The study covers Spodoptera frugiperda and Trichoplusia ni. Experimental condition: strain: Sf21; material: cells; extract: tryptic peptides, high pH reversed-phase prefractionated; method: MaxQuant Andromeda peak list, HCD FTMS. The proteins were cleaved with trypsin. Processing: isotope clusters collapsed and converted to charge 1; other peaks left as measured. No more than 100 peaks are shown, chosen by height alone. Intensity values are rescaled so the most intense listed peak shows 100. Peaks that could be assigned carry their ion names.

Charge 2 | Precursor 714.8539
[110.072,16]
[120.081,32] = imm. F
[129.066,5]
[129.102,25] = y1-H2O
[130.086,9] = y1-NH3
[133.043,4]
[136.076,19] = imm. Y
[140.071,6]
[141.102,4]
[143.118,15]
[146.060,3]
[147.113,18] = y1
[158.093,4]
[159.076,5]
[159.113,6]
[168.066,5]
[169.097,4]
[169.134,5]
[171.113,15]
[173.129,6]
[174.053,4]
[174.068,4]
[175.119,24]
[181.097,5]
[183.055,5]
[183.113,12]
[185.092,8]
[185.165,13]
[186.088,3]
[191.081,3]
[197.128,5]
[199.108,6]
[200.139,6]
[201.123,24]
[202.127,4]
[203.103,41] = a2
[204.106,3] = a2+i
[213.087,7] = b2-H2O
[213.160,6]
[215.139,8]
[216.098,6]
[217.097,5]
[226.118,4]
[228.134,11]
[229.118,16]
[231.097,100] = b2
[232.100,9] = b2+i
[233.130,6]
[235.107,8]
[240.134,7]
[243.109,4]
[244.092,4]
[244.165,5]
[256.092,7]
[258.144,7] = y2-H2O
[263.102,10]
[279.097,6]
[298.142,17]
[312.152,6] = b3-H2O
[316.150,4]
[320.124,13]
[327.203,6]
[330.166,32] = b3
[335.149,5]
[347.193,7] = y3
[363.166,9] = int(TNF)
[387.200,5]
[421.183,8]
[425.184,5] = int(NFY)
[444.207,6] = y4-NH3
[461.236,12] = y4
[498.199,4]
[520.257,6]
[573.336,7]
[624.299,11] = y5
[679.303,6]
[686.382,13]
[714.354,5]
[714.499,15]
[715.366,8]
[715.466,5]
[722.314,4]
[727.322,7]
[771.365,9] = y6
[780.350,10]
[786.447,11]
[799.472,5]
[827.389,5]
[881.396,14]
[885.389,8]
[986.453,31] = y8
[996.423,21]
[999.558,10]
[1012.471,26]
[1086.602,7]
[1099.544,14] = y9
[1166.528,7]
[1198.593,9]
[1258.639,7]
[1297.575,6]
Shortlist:
* TEVITNFYNAEK (99%)
Elemental formula: C64H97N15O22 | Matched intensity: 40% | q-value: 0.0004